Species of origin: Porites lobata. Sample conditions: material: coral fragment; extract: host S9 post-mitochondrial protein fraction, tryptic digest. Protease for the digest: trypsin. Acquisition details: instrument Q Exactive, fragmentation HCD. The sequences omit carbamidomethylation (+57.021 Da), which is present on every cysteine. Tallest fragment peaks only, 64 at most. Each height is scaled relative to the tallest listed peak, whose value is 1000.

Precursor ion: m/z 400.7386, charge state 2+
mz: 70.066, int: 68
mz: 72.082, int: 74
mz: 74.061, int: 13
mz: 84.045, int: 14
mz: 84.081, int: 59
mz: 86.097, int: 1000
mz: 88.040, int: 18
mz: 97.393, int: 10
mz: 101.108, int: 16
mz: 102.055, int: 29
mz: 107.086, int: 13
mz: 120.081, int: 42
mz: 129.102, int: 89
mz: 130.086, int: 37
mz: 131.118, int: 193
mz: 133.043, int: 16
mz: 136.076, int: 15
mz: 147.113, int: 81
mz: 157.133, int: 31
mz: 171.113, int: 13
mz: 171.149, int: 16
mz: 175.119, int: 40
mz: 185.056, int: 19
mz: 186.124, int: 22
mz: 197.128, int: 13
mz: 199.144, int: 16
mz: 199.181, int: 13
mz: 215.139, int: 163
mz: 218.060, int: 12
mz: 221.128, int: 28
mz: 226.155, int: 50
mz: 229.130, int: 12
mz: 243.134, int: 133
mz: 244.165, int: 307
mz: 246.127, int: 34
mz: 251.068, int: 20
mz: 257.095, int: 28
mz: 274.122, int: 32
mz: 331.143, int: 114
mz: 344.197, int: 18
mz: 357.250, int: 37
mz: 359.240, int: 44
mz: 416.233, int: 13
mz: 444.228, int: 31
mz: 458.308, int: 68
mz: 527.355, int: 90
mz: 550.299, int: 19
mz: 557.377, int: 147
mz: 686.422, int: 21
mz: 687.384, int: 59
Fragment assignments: immonium L/I = 86.10 | y2 = 244.17 | b3 = 331.14 | y5 = 527.36 | y1-18 = 129.10 | y1 = 147.11 | immonium P = 70.07 | y6 = 687.38 | immonium K-17 = 84.08 | y2-18 = 226.16 | y1-17 = 130.09 | y3 = 357.25 | a2 = 246.13 | b2 = 274.12 | b4 = 444.23 | y6(2+) = 344.20 | immonium C(cam) = 133.04 | immonium K = 101.11 | internal GL = 171.11 | a4 = 416.23 | internal CG = 218.06
Likeliest peptide: LCGLLPK
Confidence: 99%
Modified residues: only the fixed ones | Matched intensity: 63% | Backbone bonds with an ion: 6 of 6 | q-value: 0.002 | Species: Porites lobata | Measured neutral mass: 799.463 Da | Order taken from the database: none